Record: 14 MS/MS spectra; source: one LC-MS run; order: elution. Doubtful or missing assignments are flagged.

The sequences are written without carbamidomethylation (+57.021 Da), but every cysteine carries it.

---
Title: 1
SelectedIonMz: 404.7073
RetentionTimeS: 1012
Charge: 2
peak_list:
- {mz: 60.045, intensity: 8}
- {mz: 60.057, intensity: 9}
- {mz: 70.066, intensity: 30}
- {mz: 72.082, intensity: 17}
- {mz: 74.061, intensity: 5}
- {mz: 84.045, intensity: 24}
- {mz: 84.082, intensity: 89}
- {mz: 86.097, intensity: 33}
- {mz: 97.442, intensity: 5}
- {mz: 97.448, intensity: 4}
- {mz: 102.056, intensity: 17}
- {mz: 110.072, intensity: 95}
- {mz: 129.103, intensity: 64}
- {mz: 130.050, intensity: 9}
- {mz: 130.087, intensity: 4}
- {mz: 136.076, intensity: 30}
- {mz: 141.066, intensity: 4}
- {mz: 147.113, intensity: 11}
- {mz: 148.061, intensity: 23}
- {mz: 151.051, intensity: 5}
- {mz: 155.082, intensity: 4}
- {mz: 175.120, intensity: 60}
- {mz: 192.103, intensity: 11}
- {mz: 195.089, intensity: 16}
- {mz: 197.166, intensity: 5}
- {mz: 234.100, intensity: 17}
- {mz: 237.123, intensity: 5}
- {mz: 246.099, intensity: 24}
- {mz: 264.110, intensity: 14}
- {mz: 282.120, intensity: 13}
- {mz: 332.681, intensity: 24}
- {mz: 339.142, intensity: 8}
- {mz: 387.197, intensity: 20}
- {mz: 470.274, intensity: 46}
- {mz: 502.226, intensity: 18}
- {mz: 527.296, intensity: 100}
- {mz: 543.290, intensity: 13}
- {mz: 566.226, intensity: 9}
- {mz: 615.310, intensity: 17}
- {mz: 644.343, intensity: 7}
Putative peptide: GSHGPPTR [confident, 99%]
Monoisotopic mass: 807.3987 Da; Bonds covered: 4 of 7; Taxon: Mus musculus; Stretches of unproven order: G1-S2, P5-T7
Fragment assignments:
527.30 y5
110.07 immonium H
175.12 y1
470.27 y4
70.07 immonium P
332.68 y6^2
195.09 internal HG
264.11 b3-18
282.12 b3
339.14 b4
60.05 immonium S
74.06 immonium T
155.08 internal GP

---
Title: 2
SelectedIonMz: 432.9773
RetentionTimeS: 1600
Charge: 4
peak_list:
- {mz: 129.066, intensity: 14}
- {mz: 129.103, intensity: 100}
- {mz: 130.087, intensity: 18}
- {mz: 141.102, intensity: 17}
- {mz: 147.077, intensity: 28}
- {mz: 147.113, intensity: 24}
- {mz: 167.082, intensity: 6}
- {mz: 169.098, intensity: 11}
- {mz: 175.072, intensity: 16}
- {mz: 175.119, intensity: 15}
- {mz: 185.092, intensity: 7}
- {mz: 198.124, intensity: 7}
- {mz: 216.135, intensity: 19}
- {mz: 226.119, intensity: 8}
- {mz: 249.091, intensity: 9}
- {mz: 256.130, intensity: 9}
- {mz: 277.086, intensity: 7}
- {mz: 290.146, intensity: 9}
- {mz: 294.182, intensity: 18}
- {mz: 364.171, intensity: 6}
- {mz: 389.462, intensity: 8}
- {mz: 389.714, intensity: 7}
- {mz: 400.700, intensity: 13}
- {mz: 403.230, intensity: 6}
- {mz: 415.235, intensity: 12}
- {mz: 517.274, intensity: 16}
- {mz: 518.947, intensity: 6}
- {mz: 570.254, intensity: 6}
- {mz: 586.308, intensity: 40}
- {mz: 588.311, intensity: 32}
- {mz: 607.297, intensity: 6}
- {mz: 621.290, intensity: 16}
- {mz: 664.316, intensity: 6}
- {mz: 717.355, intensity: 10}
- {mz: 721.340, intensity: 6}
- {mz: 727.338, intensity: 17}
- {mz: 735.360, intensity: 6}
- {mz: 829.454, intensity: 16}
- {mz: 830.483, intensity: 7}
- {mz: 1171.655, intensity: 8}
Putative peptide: SSPASKPGSTPSRPSSAK [tentative, 60%] or other [tentative, 40%]
Fragment assignments:
129.10 y1-18
586.31 y12^2
147.08 a2
147.11 y1
130.09 y1-17
829.45 y8
175.07 b2
415.24 y8^2
256.13 internal SPA
389.46 y16^4
389.71 y16^4 13C
518.95 y16^3

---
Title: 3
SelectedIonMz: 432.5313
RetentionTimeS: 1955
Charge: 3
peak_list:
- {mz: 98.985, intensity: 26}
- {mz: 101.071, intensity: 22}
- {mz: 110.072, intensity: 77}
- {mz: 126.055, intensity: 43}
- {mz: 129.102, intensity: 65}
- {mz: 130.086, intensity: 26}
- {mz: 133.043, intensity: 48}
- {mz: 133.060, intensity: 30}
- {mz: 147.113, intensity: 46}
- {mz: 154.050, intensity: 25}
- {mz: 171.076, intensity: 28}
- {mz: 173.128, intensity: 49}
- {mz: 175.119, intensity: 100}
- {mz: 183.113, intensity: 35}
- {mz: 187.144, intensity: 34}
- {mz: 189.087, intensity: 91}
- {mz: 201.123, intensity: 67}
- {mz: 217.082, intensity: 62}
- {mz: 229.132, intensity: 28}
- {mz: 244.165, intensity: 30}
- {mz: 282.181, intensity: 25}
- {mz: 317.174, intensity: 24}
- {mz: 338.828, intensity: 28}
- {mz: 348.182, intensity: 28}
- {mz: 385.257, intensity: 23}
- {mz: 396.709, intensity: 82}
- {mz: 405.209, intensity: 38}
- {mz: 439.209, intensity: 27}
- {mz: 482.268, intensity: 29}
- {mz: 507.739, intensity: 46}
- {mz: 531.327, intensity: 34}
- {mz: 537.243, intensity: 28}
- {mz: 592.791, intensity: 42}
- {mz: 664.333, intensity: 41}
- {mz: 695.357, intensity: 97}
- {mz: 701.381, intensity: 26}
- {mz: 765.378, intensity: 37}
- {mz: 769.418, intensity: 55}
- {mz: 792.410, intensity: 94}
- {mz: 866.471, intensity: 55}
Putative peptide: LDDCPPAHTNR [fairly confident, 90%]
Monoisotopic mass: 1294.5724 Da; Bonds covered: 3 of 10; Taxon: Mus musculus; Stretches of unproven order: L1-C4, P6-N10
Fragment assignments:
175.12 y1
695.36 y6
792.41 y7
396.71 y7^2
110.07 immonium H
201.12 a2
133.04 immonium C(cam)
348.18 y6^2

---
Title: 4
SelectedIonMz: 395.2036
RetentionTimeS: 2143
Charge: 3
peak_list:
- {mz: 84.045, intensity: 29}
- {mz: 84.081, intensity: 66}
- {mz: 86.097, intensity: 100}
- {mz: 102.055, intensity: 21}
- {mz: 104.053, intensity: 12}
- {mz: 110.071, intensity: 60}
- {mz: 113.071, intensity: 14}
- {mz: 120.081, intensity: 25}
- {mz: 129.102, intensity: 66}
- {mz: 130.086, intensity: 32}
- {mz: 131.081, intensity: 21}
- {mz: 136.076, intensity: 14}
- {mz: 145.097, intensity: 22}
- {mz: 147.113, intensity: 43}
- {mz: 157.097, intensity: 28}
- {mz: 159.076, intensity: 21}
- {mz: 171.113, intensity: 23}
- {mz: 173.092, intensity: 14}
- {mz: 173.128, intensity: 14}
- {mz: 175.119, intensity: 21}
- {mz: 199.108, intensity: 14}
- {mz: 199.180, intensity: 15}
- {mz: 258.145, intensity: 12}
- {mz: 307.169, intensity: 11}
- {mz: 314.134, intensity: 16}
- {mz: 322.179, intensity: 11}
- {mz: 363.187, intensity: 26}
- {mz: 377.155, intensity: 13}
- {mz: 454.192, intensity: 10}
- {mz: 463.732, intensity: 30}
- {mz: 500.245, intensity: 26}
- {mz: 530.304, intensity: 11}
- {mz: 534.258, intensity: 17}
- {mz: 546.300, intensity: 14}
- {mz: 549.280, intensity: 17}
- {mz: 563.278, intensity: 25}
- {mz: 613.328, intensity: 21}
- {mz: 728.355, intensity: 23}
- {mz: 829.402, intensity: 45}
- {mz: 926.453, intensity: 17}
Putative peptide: VGTPTDIHSEK [confident, 99%]
Monoisotopic mass: 1182.5881 Da; Bonds covered: 8 of 10; Taxon: Mus musculus; Stretches of unproven order: V1-G2, S9-E10
Fragment assignments:
86.10 immonium L/I
84.08 immonium K-17
129.10 a2
110.07 immonium H
829.40 y7
147.11 y1
130.09 y1-17
463.73 y8^2
84.05 immonium E-18
157.10 b2
363.19 y3
500.25 y4
728.36 y6
171.11 internal TP-28
159.08 internal GT
613.33 y5
102.06 immonium E
131.08 internal GT-28
534.26 y10-17^2
926.45 y8
314.13 internal PTD
199.11 internal TP
173.09 y3-18^2
258.15 b3
307.17 y5^2

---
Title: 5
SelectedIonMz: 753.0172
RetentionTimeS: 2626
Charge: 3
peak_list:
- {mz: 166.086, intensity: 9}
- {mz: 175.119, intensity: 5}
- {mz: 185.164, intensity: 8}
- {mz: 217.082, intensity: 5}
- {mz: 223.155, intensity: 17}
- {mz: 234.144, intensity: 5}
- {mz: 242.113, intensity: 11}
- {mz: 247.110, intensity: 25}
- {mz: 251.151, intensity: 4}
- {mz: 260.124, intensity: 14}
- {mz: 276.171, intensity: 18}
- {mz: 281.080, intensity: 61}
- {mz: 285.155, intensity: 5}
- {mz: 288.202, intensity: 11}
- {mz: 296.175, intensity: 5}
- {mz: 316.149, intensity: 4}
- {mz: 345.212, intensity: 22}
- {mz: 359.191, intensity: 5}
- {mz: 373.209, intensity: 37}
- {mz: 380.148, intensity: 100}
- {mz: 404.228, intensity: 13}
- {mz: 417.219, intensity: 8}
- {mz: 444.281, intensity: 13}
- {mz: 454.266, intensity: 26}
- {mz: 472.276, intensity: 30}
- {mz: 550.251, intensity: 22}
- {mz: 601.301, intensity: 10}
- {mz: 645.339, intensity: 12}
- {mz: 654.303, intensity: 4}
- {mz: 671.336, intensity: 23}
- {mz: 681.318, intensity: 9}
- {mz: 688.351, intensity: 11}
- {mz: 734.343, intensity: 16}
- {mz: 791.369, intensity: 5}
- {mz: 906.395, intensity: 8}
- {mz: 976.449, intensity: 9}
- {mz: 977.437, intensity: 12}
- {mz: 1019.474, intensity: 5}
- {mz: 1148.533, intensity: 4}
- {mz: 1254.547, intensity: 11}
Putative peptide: FKQTTGSGSSQELDHEQYSK [fairly confident, 90%]
Monoisotopic mass: 2256.0295 Da; Bonds covered: 8 of 19; Taxon: Mus musculus; Stretches of unproven order: F1-K2, T4-Q11, E16-Y18, S19-K20
Fragment assignments:
276.17 b2
404.23 b3
645.34 b6-18
906.40 y7
791.37 y6
1019.47 y8
234.14 y2
1148.53 y9
654.30 y5

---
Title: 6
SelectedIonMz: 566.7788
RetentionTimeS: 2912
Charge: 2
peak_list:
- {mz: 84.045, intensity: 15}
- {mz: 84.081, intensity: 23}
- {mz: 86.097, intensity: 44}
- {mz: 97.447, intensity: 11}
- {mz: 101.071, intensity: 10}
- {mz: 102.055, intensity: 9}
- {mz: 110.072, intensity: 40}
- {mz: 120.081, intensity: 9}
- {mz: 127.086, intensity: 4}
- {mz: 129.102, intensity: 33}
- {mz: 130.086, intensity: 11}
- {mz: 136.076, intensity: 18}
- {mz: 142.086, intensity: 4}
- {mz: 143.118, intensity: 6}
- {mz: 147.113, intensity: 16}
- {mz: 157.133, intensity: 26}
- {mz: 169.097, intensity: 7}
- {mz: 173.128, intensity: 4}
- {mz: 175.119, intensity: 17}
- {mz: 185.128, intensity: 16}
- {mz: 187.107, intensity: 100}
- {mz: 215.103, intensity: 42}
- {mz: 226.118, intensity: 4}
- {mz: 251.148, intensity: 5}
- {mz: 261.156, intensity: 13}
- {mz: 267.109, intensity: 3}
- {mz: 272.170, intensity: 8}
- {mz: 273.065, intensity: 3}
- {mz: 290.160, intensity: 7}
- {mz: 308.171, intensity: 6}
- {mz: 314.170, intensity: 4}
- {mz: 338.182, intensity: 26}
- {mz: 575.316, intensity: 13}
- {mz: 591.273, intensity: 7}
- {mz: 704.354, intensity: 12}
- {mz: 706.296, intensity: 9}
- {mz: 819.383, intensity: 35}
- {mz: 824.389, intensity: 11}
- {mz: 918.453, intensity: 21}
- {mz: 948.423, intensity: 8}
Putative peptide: DVVDESNINK [confident, 99%]
Monoisotopic mass: 1131.5408 Da; Bonds covered: 6 of 9; Taxon: Mus musculus; Stretches of unproven order: D1-V2, S6-I8
Fragment assignments:
187.11 a2
86.10 immonium L/I
215.10 b2
819.38 y7
129.10 y1-18
84.08 immonium K-17
918.45 y8
147.11 y1
84.05 immonium E-18
261.16 y2
575.32 y5
704.35 y6
130.09 y1-17
102.06 immonium E
314.17 b3

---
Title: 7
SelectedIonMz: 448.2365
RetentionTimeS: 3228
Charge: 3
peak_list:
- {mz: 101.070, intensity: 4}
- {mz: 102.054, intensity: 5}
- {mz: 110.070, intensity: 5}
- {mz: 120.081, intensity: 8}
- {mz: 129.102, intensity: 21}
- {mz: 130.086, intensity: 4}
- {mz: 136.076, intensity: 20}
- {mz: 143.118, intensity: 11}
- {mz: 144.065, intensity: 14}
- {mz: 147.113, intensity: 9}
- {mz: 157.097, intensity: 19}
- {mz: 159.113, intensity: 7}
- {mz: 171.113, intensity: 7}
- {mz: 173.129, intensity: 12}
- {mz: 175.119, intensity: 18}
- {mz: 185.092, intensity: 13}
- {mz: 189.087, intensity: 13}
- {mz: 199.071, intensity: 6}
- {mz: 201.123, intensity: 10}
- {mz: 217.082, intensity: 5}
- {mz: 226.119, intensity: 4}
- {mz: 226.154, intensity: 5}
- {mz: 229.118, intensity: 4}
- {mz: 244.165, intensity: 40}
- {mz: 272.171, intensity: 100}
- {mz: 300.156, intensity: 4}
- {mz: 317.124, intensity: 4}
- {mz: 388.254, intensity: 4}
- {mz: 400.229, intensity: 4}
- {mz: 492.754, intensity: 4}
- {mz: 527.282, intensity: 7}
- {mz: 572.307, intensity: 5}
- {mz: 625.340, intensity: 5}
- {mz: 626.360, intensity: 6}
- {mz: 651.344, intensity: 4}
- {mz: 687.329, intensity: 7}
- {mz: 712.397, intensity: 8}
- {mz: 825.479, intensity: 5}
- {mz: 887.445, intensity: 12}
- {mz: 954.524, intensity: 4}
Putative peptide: SPSIDSIQKDPR [fairly confident, 90%]
Monoisotopic mass: 1341.6888 Da; Bonds covered: 3 of 11; Stretches of unproven order: S1-P2, S3-D10
Fragment assignments:
272.17 y2
157.10 a2
175.12 y1
185.09 b2
527.28 y9-18^2
625.34 y5-18
101.07 immonium Q

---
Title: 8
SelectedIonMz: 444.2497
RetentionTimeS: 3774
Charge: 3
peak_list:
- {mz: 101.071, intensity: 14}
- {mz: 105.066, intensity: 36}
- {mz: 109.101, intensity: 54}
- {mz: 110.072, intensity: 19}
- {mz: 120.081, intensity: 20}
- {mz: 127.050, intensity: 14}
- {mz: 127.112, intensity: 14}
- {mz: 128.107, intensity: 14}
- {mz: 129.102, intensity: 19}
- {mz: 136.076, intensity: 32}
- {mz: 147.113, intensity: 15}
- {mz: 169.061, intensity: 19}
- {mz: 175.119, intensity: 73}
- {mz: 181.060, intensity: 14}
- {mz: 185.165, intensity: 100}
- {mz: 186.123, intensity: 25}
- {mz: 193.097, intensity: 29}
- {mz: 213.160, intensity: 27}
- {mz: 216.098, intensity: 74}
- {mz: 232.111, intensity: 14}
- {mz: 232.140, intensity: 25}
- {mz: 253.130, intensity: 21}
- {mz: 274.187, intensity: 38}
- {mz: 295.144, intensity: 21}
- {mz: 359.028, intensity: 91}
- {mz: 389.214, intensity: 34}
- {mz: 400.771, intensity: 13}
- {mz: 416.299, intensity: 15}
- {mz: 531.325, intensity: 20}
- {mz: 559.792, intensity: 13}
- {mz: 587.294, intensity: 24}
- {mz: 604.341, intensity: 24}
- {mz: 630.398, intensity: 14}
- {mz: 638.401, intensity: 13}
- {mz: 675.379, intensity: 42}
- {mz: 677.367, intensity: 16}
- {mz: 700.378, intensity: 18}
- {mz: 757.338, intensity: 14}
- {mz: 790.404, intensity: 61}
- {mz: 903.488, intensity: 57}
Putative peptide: VLSQLDASVKDR [confident, 98%]
Monoisotopic mass: 1329.7252 Da; Bonds covered: 6 of 11; Taxon: Mus musculus; Stretches of unproven order: V1-L2, S3-Q4, S8-D11
Fragment assignments:
185.17 a2
175.12 y1
790.40 y7
903.49 y8
675.38 y6
213.16 b2
604.34 y5
101.07 immonium Q
559.79 y10^2

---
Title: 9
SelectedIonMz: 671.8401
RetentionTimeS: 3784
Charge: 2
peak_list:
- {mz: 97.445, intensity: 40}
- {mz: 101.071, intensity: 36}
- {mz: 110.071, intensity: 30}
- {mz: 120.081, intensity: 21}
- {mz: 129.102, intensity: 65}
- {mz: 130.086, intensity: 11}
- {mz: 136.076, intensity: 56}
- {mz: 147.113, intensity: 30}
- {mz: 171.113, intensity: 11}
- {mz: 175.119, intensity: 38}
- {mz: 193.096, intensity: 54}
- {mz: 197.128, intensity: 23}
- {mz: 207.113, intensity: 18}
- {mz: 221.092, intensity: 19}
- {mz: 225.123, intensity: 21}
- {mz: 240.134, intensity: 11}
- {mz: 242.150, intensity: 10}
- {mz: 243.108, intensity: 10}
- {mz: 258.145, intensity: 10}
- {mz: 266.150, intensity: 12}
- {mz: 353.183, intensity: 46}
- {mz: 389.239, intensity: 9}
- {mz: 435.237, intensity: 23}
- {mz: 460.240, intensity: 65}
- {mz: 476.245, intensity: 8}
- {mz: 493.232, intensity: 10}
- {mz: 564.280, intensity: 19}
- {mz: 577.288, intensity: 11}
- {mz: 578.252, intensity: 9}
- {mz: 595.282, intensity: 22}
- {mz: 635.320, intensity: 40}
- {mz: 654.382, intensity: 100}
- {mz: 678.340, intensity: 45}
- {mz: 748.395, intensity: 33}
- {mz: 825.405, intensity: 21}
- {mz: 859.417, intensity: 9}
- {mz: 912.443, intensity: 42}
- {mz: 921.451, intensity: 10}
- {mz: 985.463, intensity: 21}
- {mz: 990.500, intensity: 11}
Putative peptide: [Gln->pyro-Glu]-QLQNQLAECKK [confident, 99%]
Monoisotopic mass: 1341.6711 Da; Bonds covered: 7 of 10; Taxon: Mus musculus; Stretches of unproven order: Q1-L2, N4-Q5, C9-K10
Fragment assignments:
129.10 y1-18
353.18 b3
635.32 y5
101.07 immonium Q
748.40 y6
147.11 y1
435.24 y3
197.13 a2
595.28 b5
225.12 b2
564.28 y4
207.11 b2-18
990.50 y8
130.09 y1-17
578.25 b5-17

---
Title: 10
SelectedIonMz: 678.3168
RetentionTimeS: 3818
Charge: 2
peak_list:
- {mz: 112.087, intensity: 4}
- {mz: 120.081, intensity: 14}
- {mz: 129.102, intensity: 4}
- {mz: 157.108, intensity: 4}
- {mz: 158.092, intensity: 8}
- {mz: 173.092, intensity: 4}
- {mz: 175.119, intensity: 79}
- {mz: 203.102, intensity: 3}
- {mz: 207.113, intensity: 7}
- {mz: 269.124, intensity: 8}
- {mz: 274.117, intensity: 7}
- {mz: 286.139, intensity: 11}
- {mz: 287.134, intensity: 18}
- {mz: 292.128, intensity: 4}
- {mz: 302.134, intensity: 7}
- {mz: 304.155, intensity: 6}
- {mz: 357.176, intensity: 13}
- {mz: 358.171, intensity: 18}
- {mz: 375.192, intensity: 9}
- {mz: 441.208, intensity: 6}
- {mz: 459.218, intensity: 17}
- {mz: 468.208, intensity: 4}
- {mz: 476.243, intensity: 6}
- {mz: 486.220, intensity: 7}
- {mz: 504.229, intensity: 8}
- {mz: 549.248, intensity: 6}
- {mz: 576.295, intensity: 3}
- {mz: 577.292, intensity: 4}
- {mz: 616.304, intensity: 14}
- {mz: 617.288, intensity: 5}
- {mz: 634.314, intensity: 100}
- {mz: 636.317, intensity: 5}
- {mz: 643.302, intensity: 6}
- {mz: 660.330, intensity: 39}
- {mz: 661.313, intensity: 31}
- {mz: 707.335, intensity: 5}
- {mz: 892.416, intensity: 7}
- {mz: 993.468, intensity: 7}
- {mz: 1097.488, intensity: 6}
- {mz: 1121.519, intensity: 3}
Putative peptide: FSGATGQMSDLNK [fairly confident, 90%]
Monoisotopic mass: 1354.6187 Da; Bonds covered: 6 of 12; Taxon: Mus musculus; Stretches of unproven order: F1-S2, G6-Q7, S9-K13
Fragment assignments:
120.08 immonium F
892.42 y8
207.11 a2
993.47 y9
274.12 b3-18
707.34 y6
129.10 y1-18
292.13 b3
1121.52 y11
576.30 y5

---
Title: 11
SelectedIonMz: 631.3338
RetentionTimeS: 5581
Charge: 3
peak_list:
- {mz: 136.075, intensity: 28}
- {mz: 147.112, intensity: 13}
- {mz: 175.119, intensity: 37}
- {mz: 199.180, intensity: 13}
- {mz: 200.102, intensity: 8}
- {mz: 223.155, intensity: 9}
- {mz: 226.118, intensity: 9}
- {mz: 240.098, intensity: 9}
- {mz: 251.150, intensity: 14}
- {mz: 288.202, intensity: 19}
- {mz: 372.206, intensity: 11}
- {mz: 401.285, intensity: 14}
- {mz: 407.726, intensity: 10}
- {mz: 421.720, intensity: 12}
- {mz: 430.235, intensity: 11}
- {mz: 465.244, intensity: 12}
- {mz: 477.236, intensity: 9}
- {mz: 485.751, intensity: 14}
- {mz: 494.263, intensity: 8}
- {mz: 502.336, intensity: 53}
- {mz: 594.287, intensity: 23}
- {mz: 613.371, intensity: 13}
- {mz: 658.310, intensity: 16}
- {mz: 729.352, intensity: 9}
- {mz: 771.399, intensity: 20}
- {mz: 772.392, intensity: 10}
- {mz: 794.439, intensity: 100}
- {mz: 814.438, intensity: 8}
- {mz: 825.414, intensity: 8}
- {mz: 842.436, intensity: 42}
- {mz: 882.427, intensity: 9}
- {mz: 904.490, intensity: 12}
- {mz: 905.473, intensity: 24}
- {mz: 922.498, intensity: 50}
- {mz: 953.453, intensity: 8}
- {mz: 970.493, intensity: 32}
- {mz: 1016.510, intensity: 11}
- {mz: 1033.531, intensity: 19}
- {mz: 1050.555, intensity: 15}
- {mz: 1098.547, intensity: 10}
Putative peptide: KDREELAQQYETILR [confident, 99%]
Monoisotopic mass: 1890.9799 Da; Bonds covered: 9 of 14; Taxon: Mus musculus; Stretches of unproven order: K1-E5, Y10-E11
Fragment assignments:
794.44 y6
502.34 y4
922.50 y7
842.44 b7
175.12 y1
970.49 b8
136.08 immonium Y
905.47 y7-17
771.40 b6
1033.53 y8-17
288.20 y2
658.31 b5
1050.56 y8
401.29 y3
485.75 b8^2
613.37 y5-18
421.72 b7^2
904.49 y7-18
1098.55 b9
226.12 b2-18
477.24 b8-17^2
814.44 a7
825.41 b7-17
200.10 internal AQ

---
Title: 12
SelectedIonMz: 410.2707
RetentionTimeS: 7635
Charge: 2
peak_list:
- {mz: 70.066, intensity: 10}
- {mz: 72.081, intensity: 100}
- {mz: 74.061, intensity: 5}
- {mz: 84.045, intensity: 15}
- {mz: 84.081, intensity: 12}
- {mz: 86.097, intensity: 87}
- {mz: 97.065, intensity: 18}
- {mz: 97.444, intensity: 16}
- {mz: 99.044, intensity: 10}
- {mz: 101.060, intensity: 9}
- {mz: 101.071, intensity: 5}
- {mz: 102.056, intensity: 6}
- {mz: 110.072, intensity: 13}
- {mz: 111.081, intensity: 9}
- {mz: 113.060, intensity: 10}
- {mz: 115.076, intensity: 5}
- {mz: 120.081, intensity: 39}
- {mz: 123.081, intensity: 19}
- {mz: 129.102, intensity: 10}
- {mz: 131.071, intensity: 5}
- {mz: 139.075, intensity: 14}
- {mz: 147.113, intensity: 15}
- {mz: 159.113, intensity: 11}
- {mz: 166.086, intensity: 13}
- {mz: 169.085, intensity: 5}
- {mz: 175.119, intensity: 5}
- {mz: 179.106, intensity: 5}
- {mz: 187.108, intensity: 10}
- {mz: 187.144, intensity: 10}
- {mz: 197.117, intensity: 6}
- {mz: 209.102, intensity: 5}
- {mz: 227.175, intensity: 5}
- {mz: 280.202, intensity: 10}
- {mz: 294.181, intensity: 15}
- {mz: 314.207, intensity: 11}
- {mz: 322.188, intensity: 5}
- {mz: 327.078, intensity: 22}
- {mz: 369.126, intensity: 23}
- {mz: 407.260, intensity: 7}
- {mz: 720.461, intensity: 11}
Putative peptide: VSLLIFK [fairly confident, 90%] or VSILLFK [doubtful, 10%]
Monoisotopic mass: 818.5266 Da; Bonds covered: 5 of 6; Stretches of unproven order: none
Fragment assignments (best match):
72.08 immonium V
86.10 immonium L/I
120.08 immonium F
294.18 y2
147.11 y1
84.08 immonium K-17
720.46 y6
314.21 internal SLL
159.11 a2
129.10 y1-18
187.11 b2
407.26 y3
227.18 internal LL

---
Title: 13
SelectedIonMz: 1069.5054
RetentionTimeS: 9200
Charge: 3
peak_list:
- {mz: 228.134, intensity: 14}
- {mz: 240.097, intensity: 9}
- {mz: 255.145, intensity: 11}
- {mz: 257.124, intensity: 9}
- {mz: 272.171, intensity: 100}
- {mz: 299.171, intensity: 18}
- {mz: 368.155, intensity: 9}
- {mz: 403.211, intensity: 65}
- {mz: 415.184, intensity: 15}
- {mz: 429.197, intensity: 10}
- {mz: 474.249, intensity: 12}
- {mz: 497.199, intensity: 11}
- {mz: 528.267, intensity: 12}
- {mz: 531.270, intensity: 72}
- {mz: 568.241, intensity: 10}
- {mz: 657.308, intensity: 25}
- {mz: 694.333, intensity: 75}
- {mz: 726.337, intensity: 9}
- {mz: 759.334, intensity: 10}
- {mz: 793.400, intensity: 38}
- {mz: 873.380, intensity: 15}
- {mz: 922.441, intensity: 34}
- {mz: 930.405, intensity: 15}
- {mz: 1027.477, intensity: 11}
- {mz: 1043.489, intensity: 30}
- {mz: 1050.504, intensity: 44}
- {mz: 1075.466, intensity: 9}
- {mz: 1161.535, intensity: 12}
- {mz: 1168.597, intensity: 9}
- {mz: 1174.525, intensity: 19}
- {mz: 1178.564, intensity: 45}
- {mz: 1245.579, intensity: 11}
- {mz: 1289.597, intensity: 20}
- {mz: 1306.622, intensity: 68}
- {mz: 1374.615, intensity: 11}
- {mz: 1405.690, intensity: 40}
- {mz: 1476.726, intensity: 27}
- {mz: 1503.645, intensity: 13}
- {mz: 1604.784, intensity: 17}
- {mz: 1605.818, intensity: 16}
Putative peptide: VAEDLESEGLMAEEVQAVQQQEVYGAMPR [confident, 99%]
Monoisotopic mass: 3205.4907 Da; Bonds covered: 22 of 28; Taxon: Mus musculus; Stretches of unproven order: V1-D4, S7-E8, A12-E13, P28-R29
Fragment assignments:
272.17 y2
694.33 y6
531.27 y5
1306.62 y11
403.21 y3
1178.56 y10
1050.50 y9
1405.69 y12
793.40 y7
922.44 y8
1043.49 b10
1476.73 y13
657.31 b6
1289.60 y11-17
1174.53 b11
299.17 internal VQA
1604.78 y14
930.41 b9
873.38 b8
415.18 b4
228.13 internal VQ
1503.65 b14
528.27 b5
1161.54 y10-17
474.25 y4
255.15 y2-17
1374.62 b13
429.20 internal AEDL
257.12 internal QQ
726.34 b7-18

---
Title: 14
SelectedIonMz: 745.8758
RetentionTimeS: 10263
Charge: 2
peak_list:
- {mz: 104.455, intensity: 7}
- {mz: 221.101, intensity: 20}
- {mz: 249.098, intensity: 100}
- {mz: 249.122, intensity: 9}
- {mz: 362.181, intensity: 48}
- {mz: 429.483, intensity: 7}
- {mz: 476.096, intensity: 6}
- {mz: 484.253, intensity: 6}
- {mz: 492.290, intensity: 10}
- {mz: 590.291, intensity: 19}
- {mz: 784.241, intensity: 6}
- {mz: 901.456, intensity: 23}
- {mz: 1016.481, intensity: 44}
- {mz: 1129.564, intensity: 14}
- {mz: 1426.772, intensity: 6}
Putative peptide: [Gln->pyro-Glu]-QHLLDFFDIFGR [fairly confident, 90%]
Monoisotopic mass: 1489.7354 Da; Bonds covered: 5 of 11; Taxon: Mus musculus; Stretches of unproven order: Q1-H2, F6-D8, I9-R12
Fragment assignments:
249.10 b2
362.18 b3
1016.48 y8
901.46 y7
221.10 a2
590.29 b5
1129.56 y9
492.29 y4

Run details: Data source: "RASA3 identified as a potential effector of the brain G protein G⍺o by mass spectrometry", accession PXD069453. The biological material was derived from Mus musculus. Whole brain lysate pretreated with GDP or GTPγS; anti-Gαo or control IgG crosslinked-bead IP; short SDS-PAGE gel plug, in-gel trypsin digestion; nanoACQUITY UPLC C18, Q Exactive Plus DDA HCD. Conditions of this sample: material: whole brain lysate immunoprecipitate; treatment: anti-Gαo IP, GDP; dose: 100 µM nucleotide; extract: gel plug in-gel tryptic digest. The protease here was trypsin. Instrument: Q Exactive Plus, HCD.